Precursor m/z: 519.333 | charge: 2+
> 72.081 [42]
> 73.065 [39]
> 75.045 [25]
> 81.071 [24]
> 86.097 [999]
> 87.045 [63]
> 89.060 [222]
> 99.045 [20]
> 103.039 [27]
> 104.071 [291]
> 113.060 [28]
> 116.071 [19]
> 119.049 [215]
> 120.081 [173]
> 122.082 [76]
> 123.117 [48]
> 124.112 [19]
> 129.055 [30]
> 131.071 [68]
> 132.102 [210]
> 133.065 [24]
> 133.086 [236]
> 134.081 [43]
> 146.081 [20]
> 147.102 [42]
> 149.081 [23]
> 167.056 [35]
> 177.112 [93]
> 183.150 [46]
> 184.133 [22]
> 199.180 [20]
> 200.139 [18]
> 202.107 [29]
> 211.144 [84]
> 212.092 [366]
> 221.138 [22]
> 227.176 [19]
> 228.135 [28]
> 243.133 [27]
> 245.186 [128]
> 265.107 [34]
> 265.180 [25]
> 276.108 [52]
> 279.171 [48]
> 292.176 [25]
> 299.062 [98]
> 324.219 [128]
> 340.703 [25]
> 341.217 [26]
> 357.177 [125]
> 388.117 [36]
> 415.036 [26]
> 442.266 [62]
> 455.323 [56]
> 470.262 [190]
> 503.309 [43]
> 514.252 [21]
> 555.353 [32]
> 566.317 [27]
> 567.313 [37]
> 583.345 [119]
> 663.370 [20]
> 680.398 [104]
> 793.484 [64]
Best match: IENIIPIII
Assignment confidence: 99%
Chemical formula: C50H88N10O13
Theoretical neutral mass: 1036.6532 Da
Cleavages seen: 7 of 8
Source protein: Condensin-2 complex subunit D3 (NCAPD3, P42695)
Location: 1198-1206
Peaks accounted for: [(86.097, "imm L/I"), (132.102, "y1"), (470.262, "b4"), (245.186, "y2"), (357.177, "b3"), (583.345, "b5"), (680.398, "b6"), (793.484, "b7"), (442.266, "a4"), (455.323, "y4"), (555.353, "a5"), (243.133, "b2"), (566.317, "b5-NH3"), (341.217, "internal NII"), (663.370, "b6-NH3"), (227.176, "y2-H2O")]

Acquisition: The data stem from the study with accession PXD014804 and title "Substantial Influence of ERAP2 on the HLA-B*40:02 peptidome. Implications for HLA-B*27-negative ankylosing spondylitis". Sample origin: Homo sapiens. Sample conditions: strain: HMy2.C1R transfected with HLA-B*40:02; material: B lymphoblastoid cells; extract: HLA class I-bound peptides (W6/32 immunoaffinity, acid elution). Prep note: protease digestion skipped. Spectra from Q Exactive, fragmentation method HCD.